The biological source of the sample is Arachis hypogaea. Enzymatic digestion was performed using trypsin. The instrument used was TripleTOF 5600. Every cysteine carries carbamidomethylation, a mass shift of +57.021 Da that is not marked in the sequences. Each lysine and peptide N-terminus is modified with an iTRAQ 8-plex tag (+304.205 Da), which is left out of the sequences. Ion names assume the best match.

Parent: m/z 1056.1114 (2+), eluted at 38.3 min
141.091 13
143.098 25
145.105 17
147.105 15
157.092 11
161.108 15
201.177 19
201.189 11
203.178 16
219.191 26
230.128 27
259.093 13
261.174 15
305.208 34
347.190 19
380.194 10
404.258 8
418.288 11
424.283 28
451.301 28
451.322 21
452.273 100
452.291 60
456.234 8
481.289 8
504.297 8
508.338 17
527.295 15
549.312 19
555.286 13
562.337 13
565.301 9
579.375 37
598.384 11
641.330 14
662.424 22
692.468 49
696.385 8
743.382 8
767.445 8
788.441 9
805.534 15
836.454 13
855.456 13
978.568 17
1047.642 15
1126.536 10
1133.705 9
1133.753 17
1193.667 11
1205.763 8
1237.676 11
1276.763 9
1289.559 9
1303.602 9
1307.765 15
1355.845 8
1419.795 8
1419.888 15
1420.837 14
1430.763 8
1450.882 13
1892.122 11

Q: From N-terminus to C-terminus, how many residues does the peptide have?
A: 15 residues long.

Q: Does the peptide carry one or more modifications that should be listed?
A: No reportable modification.

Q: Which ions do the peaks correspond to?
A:
  424.283 a1
  451.322 y1
  452.273 b1
  579.375 y2
  662.424 b3
  692.468 y3
  805.534 y4
  978.568 b7
  1047.642 p-NH3++
  1133.705 y8
  1193.667 b10
  1419.795 b12

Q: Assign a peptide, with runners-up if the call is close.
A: FPLSSAASGALIIQK
Confidence: 99%
Close rivals: none

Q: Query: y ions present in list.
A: y1, y2, y3, y4 and y8.